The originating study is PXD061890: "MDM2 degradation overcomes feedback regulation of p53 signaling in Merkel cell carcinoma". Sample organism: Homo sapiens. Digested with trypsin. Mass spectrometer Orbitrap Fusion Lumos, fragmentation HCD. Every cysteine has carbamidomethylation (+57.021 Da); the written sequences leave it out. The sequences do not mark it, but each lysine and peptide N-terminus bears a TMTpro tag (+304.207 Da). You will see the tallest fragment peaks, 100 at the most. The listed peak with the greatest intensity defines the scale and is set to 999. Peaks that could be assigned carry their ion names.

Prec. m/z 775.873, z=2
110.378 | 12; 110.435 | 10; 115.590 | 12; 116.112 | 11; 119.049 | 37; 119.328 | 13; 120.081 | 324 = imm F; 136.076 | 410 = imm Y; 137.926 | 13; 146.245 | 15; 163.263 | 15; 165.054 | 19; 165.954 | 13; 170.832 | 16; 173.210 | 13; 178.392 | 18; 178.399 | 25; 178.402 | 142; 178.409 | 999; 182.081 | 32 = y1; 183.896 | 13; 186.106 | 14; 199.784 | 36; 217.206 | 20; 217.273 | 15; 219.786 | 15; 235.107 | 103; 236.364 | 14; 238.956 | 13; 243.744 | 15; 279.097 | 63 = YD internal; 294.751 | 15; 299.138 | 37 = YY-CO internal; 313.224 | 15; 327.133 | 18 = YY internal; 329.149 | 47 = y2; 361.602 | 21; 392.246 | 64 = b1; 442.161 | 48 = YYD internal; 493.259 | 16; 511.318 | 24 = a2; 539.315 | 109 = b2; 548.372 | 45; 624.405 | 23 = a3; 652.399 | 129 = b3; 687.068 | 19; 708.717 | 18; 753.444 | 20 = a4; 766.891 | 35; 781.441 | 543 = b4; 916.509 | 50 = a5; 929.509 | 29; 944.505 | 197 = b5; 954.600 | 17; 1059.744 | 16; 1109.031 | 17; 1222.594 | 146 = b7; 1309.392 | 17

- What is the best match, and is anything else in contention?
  {"SFLEYYDFY": "firm, 99%"}

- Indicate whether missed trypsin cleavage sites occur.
  No missed sites.

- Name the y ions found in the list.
  y1 and y2.